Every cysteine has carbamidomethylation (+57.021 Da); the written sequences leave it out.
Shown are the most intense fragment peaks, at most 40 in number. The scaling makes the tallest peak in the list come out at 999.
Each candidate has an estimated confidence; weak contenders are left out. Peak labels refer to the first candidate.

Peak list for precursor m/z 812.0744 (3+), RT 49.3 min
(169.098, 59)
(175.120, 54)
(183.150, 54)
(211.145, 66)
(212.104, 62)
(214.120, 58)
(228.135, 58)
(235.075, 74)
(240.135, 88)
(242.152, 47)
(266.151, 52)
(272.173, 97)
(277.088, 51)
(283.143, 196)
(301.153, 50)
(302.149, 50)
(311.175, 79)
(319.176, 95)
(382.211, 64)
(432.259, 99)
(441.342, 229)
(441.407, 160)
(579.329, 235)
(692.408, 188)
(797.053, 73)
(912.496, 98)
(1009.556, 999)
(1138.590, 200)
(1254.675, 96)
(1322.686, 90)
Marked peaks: 175.12 y1; 319.18 y3; 432.26 y4; 579.33 y5; 692.41 y6; 912.50 y8; 1009.56 y9; 1138.59 y10; 214.12 b3; 301.15 b4; 302.15 y3-NH3; 1322.69 y12-CH4SO; 283.14 b4-H2O; 382.21 b5-H2O; 235.08 int. SM(ox); 277.09 int. M(ox)E
Interpretation: AAASVLTTSM(ox)VTM(ox)EPGYLFLGSR (probable, 90%)
PTMs: oxidation on M10 and oxidation on M13; Formula: C106H172N26O35S2; Intensity explained: 68%; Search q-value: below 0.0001; From protein: Cleavage and polyadenylation specificity factor subunit 1 (CPSF1, Q10570); Species: Homo sapiens; Residues whose order the peaks leave open: V5-M13, G16-Y17, G21-S22

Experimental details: Organism(s): Homo sapiens. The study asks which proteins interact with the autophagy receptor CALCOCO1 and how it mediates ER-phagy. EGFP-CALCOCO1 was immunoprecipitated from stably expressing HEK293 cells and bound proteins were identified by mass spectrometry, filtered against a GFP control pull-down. Recorded for this sample: strain: Flp-In T-REx HEK293; material: cell lysate; genotype: stable expression of EGFP-CALCOCO1; treatment: bait: EGFP-CALCOCO1; extract: GFP immunoprecipitate. Peptides were generated by digestion with trypsin. How were the spectra acquired? On Q Exactive, using HCD.